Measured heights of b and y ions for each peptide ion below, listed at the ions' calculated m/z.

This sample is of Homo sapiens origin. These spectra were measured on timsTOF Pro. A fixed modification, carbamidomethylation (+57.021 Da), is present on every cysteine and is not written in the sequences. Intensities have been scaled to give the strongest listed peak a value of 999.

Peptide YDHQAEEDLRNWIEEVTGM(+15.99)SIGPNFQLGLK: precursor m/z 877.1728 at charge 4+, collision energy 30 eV
317.218	438	y3
416.156	360	b3
430.302	247	y4
458.766	592	y8 2+
487.277	675	y9 2+
543.819	705	y10 2+
587.335	319	y11 2+
660.853	829	y12 2+
705.429	180	y6
739.887	314	y14 2+
779.339	551	b12 2+
835.882	139	b13 2+
916.525	540	y8
964.924	525	b15 2+
973.547	999	y9
988.364	402	b8
1014.458	355	b16 2+
1093.493	479	b18 2+
1173.663	278	y11
1210.527	268	b20 2+
1267.069	453	b21 2+
1377.719	180	y13

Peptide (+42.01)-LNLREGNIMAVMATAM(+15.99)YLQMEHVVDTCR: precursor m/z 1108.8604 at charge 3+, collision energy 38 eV
650.293	432	y5
725.394	800	b6
935.418	999	y15 2+
1146.503	687	y9
1155.559	397	b20 2+
1243.572	602	y21 2+
1300.594	418	y22 2+
1387.646	999	y11

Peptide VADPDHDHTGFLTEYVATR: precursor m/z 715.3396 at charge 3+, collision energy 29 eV
276.167	150	y2
286.140	398	b3
347.204	217	y3
369.693	163	y6 2+
375.656	331	b7 2+
383.193	186	b4
420.217	117	y7 2+
444.186	423	b8 2+
446.272	235	y4
476.759	262	y8 2+
494.710	375	b9 2+
498.219	199	b5
523.220	586	b10 2+
596.755	668	b11 2+
609.336	446	y5
629.327	155	y11 2+
635.278	235	b6
653.297	581	b12 2+
697.857	173	y12 2+
703.820	245	b13 2+
738.378	999	y6
750.305	117	b7
768.342	125	b14 2+
823.900	191	y14 2+
839.426	324	y7
849.873	471	b15 2+
881.413	64	y15 2+
887.364	385	b8
899.408	298	b16 2+
929.940	329	y16 2+
934.926	280	b17 2+
952.510	471	y8
985.450	173	b18 2+
987.453	265	y17 2+
988.412	125	b9
1022.972	148	y18 2+
1045.433	84	b10
1099.578	59	y9
1156.600	120	y10
1192.502	155	b11
1394.706	59	y12

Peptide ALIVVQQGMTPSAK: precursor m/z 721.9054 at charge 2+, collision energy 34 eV
298.213	613	b3
397.281	690	b4
402.235	166	y4
496.349	182	b5
503.282	292	y5
624.408	513	b6
691.344	61	y7
809.488	61	b8
819.403	116	y8
940.528	999	b9
947.461	121	y9
1046.530	304	y10
1145.598	585	y11

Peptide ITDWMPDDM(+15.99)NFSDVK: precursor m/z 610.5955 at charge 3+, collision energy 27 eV
428.697	999	y7 2+
516.245	470	b4
856.387	141	y7
858.848	461	y14 2+
859.365	242	b7
1086.441	192	y9

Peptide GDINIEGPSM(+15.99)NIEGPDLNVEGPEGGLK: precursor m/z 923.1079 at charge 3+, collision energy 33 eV
286.140	260	b3
374.240	375	y4
400.183	619	b4
443.237	666	y9 2+
500.259	494	y10 2+
513.267	473	b5
600.335	749	y6
614.314	999	y12 2+
642.309	281	b6
657.357	203	y7
662.841	406	y13 2+
691.352	806	y14 2+
699.331	692	b7
755.873	531	y15 2+
786.399	510	y8
796.384	375	b8
885.468	375	y9
942.954	354	y18 2+
986.470	338	y19 2+
999.511	219	y10
1030.451	234	b10
1063.507	635	y21 2+
1128.028	328	y22 2+
1184.570	390	y23 2+
1324.674	182	y13
1381.696	219	y14
1386.621	448	b13

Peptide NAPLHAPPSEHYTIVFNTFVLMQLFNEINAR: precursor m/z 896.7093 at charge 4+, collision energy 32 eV
473.283	516	y4
552.793	591	y9 2+
716.369	370	y6
724.390	693	y12 2+
764.881	553	b14 2+
863.437	118	y7
995.495	999	b18 2+
1118.563	231	b20 2+
1175.105	612	b21 2+

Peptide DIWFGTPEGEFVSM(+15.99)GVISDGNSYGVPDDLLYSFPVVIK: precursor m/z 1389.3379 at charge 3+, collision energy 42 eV
359.265	729	y3
415.198	789	b3
562.266	83	b4
720.335	443	b6
753.416	999	y13 2+
952.550	503	y8
1132.495	368	b10
1199.612	608	y22 2+
1277.657	668	y24 2+
1505.825	330	y13
1661.915	158	y15

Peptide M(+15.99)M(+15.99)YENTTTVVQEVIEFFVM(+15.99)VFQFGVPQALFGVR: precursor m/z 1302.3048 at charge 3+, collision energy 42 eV
331.209	578	y3
478.277	693	y4
662.398	666	y6
701.227	510	b5
782.935	503	y14 2+
887.510	999	y8
1043.600	258	y10
1117.577	754	y19 2+
1190.668	605	y11